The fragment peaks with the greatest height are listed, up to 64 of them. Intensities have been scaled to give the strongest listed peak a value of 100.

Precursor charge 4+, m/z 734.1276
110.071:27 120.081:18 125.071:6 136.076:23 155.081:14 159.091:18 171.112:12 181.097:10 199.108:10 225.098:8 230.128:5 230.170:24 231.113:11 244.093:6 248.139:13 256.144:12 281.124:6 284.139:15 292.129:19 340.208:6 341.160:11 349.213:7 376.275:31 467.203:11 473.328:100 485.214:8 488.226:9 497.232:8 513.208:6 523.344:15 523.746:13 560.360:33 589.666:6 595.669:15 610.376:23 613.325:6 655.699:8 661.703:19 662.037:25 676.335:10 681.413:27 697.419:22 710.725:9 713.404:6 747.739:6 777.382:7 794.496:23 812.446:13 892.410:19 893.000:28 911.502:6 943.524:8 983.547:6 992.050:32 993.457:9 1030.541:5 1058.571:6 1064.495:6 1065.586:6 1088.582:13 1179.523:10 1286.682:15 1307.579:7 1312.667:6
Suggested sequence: GDGPWYQFPTPEK[+229.1629]EFIDHSPK[+229.1629]
Confidence: almost certain
Molecular formula: C132[13C]8H199N29[15N]2O38
Theoretical neutral mass: 2932.4801 Da
Explained intensity: 65%
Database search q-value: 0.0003
Taxon: Mus musculus
Observed mass: 2932.481 Da
Assigned peaks: 110.071 = Imm-H | 120.081 = Imm-F | 136.076 = Imm-Y | 155.081 = int. GP | 159.091 = Imm-W | 171.112 = int. PT-CO | 181.097 = int. PT-H2O | 199.108 = int. PT | 225.098 = int. HS | 230.170 = whole tag | 256.144 = int. PW-CO | 284.139 = int. PW | 292.129 = int. YQ | 340.208 = y(4)-H2O++ | 341.160 = int. GPW | 349.213 = y(4)++ | 376.275 = y(1)+ | 473.328 = y(2)+ | 485.214 = a(5)+ | 513.208 = b(5)+ | 560.360 = y(3)+ | 595.669 = y(11)+++ | 661.703 = y(13)+++ | 662.037 = y(13)+++ M+1 | 697.419 = y(4)+ | 710.725 = y(14)+++ | 713.404 = int. PEK[+229.1629]E | 812.446 = y(5)+ | 893.000 = y(11)++ | 911.502 = int. PTPEK[+229.1629]E | 943.524 = y(12)++ | 992.050 = y(13)++ | 1065.586 = y(14)++

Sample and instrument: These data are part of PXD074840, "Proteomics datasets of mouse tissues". Sample origin: Mus musculus. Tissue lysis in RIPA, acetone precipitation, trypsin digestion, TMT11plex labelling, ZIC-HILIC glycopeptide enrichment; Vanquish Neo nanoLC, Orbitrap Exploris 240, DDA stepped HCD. The sample: strain: C57BL/6N; sex: male and female mixed in TMT set. Digestion of the proteins employed trypsin. The mass spectrometer used was Orbitrap Exploris 240, with HCD as the fragmentation method.